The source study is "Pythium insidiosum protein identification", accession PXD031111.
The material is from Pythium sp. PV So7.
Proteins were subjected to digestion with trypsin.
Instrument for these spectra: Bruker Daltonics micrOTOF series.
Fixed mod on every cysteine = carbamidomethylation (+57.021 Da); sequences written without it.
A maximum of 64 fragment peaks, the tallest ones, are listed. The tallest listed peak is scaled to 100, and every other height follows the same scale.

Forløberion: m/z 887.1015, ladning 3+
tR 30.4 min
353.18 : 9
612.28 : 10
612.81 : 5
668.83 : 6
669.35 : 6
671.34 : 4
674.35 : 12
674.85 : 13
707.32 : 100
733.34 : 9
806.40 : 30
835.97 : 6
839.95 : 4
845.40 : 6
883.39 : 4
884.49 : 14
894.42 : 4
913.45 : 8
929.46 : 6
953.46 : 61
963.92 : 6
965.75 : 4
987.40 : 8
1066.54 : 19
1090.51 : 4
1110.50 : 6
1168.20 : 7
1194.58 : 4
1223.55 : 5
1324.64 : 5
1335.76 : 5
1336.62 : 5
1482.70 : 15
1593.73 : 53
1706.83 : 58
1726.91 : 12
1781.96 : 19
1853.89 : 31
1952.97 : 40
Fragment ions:
707.32 → y5
806.40 → y6
953.46 → y7
1066.54 → y8
1223.55 → b10
612.28 → b10^2+
1336.62 → b11
668.83 → b11^2+
733.34 → b12^2+
1593.73 → b13
1706.83 → b14
1853.89 → b15
1952.97 → b16
913.45 → y14-18^2+
845.40 → b14-17^2+
Plausible peptides: {"QRPGDFDYMLLEQLFVPQFCR": "90%"}
Chemical formula: C121H179N31O33S2
Calculated mass: 2658.2723 Da
Error: +3.9 ppm
Matched intensity: 71%